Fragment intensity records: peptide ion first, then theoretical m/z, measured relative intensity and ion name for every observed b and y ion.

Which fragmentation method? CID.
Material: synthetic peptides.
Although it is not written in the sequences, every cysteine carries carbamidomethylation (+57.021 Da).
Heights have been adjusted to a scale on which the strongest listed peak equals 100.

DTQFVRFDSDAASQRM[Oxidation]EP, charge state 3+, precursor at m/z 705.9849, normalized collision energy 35
217.082 1 b2
245.113 1 y2
338.658 1 y5^2+
345.140 1 b3
374.193 1 b6^2+
382.174 2 y6^2+
392.149 1 y3
417.692 1 y7^2+
453.211 1 y8^2+
492.209 1 b4
505.241 1 b8^2+
510.724 1 y9^2+
548.250 5 y4
554.240 1 y10^2+
591.277 2 b5
606.270 2 b10^2+
641.789 8 b11^2+
676.308 5 y5
677.307 12 b12^2+
720.823 5 b13^2+
747.378 1 b6
763.339 14 y13^2+
763.340 14 y6
784.852 4 b14^2+
812.873 3 y14^2+
834.377 5 y7
862.903 7 b15^2+
886.407 4 y15^2+
894.447 1 b7
905.415 1 y8
936.421 15 b16^2+
950.436 3 y16^2+
1000.942 100 b17^2+
1000.960 100 y17^2+
1009.474 1 b8
1020.441 1 y9
1096.506 1 b9
1107.474 1 y10
1211.533 2 b10
1222.500 1 y11
1282.570 2 b11
1353.607 1 b12
1369.569 1 y12
1440.639 1 b13

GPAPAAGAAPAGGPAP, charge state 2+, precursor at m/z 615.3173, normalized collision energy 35
187.108 1 y2
226.119 5 b3
284.160 5 y3
323.171 2 b4
341.182 4 y4
394.208 30 b5
398.203 8 y5
465.246 24 b6
469.241 5 y6
522.267 50 b7
566.293 94 y7
593.304 100 b8
637.330 74 y8
664.341 93 b9
708.367 2 y9
761.394 3 b10
765.389 28 y10
832.431 17 b11
836.426 27 y11
889.453 8 b12
907.463 1 y12
946.474 15 b13
1004.516 11 y13
1075.553 1 y14
1114.564 64 b15

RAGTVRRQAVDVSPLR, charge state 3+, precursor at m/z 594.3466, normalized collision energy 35
175.119 5 y1
193.132 1 y3^2+
228.146 1 b2
243.145 1 b5^2+
285.167 1 b3
286.182 1 y5^2+
288.203 1 y2
321.196 2 b6^2+
385.256 3 y3
386.215 2 b4
393.229 1 y7^2+
399.246 9 b7^2+
428.748 1 y8^2+
463.276 2 b8^2+
472.288 6 y4
485.283 4 b5
492.777 2 y9^2+
498.794 3 b9^2+
548.328 6 b10^2+
571.356 100 y5
605.842 23 b11^2+
641.384 8 b6
648.878 2 y11^2+
655.376 3 b12^2+
686.383 6 y6
698.413 3 y12^2+
698.892 3 b13^2+
747.418 4 b14^2+
748.936 1 y13^2+
777.447 4 y14^2+
785.452 4 y7
797.485 2 b7
803.960 34 b15^2+
812.966 11 y15^2+
856.489 4 y8
925.544 1 b8
984.547 5 y9
996.581 1 b9
1140.648 1 y10

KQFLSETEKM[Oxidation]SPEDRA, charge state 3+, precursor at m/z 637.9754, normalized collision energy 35
246.156 5 y2
257.161 2 b2
259.160 1 b4^2+
294.143 1 y5^2+
361.183 7 y3
367.198 1 b6^2+
404.229 1 b3
411.177 2 y7^2+
475.224 6 y8^2+
482.243 1 b8^2+
490.226 1 y4
517.313 3 b4
539.745 1 y9^2+
546.290 2 b9^2+
587.278 20 y5
590.269 8 y10^2+
604.345 3 b5
654.790 2 y11^2+
663.324 6 b11^2+
674.310 17 y6
698.306 11 y12^2+
733.388 4 b6
754.849 9 y13^2+
776.372 7 b13^2+
821.346 16 y7
828.383 52 y14^2+
833.885 5 b14^2+
834.436 7 b7
892.412 100 y15^2+
911.936 1 b15^2+
949.441 5 y8
963.478 8 b8
1078.483 1 y9
1091.573 5 b9
1179.531 1 y10
1238.609 1 b10
1308.574 1 y11
1325.641 1 b11
1395.606 1 y12
1508.690 1 y13

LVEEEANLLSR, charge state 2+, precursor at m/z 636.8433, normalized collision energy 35
213.160 17 b2
262.151 51 y2
337.203 1 y6^2+
342.202 11 b3
375.235 41 y3
401.725 1 y7^2+
471.245 13 b4
488.319 19 y4
530.767 34 y9^2+
580.301 9 y10^2+
600.288 24 b5
602.362 42 y5
671.325 16 b6
673.399 50 y6
785.368 9 b7
802.442 36 y7
898.452 21 b8
931.484 46 y8
1011.536 47 b9
1060.527 100 y9
1098.568 9 b10
1159.595 1 y10

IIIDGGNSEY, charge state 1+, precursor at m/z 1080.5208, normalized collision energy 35
311.124 1 y2
340.259 2 b3
398.156 2 y3
455.286 8 b4
512.199 7 y4
512.308 7 b5
569.220 12 y5
569.329 12 b6
626.242 24 y6
683.372 33 b7
741.269 52 y7
770.404 46 b8
854.353 100 y8
899.447 100 b9
967.437 3 y9

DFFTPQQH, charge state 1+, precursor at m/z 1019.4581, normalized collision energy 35
284.135 1 y2
410.171 1 b3
412.194 3 y3
509.247 100 y4
511.219 9 b4
608.271 1 b5
610.294 15 y5
736.330 5 b6
757.363 9 y6
864.389 10 b7
904.431 12 y7

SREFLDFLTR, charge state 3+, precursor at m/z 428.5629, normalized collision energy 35
138.587 1 y2^2+
175.119 5 y1
187.095 1 b3^2+
195.129 5 y3^2+
244.140 4 b2
268.663 60 y4^2+
276.167 99 y2
317.171 55 b5^2+
326.177 33 y5^2+
373.183 4 b3
374.685 100 b6^2+
389.251 88 y3
448.219 91 b7^2+
456.253 1 y7^2+
504.761 48 b8^2+
520.251 15 b4
536.319 48 y4
555.285 9 b9^2+
633.336 34 b5
651.346 42 y5
748.362 28 b6
764.430 1 y6
895.431 6 b7
1008.515 1 b8

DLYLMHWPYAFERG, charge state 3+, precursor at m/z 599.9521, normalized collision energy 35
181.095 1 y3^2+
229.118 6 b2
232.140 1 y2
254.629 1 y4^2+
290.148 1 y5^2+
361.183 2 y3
387.186 1 b6^2+
392.182 9 b3
420.206 4 y7^2+
480.226 3 b7^2+
505.266 11 b4
508.251 14 y4
513.246 4 y8^2+
528.752 4 b8^2+
579.289 15 y5
610.284 3 b9^2+
636.306 2 b5
645.802 14 b10^2+
647.295 31 y10^2+
703.837 43 y11^2+
719.337 4 b11^2+
742.352 5 y6
773.365 2 b6
785.369 100 y12^2+
839.405 2 y7
959.444 2 b7
1025.484 1 y8
1056.497 1 b8
1162.543 1 y9
1219.560 1 b9
1290.598 1 b10

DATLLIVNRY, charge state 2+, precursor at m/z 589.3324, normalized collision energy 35
182.081 8 y1
187.071 1 b2
288.119 5 b3
338.182 7 y2
389.235 1 y6^2+
401.203 11 b4
445.777 1 y7^2+
452.225 36 y3
496.300 13 y8^2+
498.795 100 b9^2+
514.287 37 b5
551.294 50 y4
627.371 32 b6
664.378 48 y5
726.440 24 b7
777.462 26 y6
840.483 3 b8
890.546 5 y7
991.594 1 y8
996.584 30 b9
1062.631 1 y9

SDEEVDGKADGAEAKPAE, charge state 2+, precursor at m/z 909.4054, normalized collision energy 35
316.150 41 y3
332.109 3 b3
444.209 17 y9^2+
444.245 17 y4
461.151 14 b4
466.204 1 b9^2+
515.282 26 y5
552.228 1 b11^2+
560.220 11 b5
572.286 7 y12^2+
629.799 7 y13^2+
644.325 11 y6
652.268 1 b13^2+
675.247 14 b6
679.333 12 y14^2+
687.786 2 b14^2+
715.362 5 y7
732.268 4 b7
743.855 10 y15^2+
751.834 4 b15^2+
772.384 49 y8
800.360 10 b16^2+
808.376 57 y16^2+
835.879 13 b17^2+
860.363 10 b8
865.889 2 y17^2+
887.411 15 y9
931.400 14 b9
958.448 32 y10
1046.427 59 b10
1086.543 6 y11
1103.449 3 b11
1143.564 65 y12
1174.486 13 b12
1258.591 38 y13
1303.528 29 b13
1357.659 10 y14
1374.566 36 b14
1486.702 1 y15
1502.661 100 b15
1615.745 1 y16

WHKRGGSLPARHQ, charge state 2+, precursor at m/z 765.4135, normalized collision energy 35
284.135 6 y2
324.146 13 b2
361.209 1 y6^2+
433.236 1 y8^2+
452.240 5 b3
511.274 1 y4
545.799 1 b10^2+
603.844 10 y11^2+
608.326 17 y5
608.342 17 b4
623.849 57 b11^2+
672.374 3 y12^2+
692.379 100 b12^2+
721.410 9 y6
722.385 2 b6
808.442 3 y7
809.417 3 b7
865.464 4 y8
922.485 35 y9
922.501 35 b8
1019.553 1 b9
1078.586 2 y10
1090.590 7 b10
1206.681 2 y11
1246.692 10 b11